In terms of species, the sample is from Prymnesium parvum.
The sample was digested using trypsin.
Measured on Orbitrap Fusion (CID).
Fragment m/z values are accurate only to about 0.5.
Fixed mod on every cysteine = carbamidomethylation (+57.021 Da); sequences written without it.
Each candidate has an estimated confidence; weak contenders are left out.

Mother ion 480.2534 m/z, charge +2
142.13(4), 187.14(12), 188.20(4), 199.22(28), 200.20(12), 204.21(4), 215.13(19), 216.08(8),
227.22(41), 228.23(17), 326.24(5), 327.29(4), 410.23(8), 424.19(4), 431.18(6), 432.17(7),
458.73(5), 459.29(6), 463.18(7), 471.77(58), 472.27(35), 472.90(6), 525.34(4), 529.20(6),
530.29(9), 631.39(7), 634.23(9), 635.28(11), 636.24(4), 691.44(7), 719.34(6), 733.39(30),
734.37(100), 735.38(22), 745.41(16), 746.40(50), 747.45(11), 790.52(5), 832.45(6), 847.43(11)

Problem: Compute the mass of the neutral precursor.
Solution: Neutral mass = 2 × (m/z − 1.00728) = 958.492 Da.

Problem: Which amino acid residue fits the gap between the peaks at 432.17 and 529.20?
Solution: Gap of 97.03 observed, consistent with residue mass 97.05 for proline (P).

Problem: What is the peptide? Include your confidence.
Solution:
- LTDTPEVGK - almost certain

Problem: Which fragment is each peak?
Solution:
m/z 187.14: a2 or y2-17
m/z 204.21: y2
m/z 215.13: b2
m/z 431.18: b4
m/z 432.17: y4
m/z 529.20: y5
m/z 745.41: y7

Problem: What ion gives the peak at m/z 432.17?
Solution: m/z 432.17 is assigned as y4, that is, the last 4 residues (EVGK), charge 1+.

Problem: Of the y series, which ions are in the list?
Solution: y2, y4, y5 and y7.

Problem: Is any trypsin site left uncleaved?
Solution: Missed cleavages: none.

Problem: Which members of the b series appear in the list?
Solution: b2 and b4.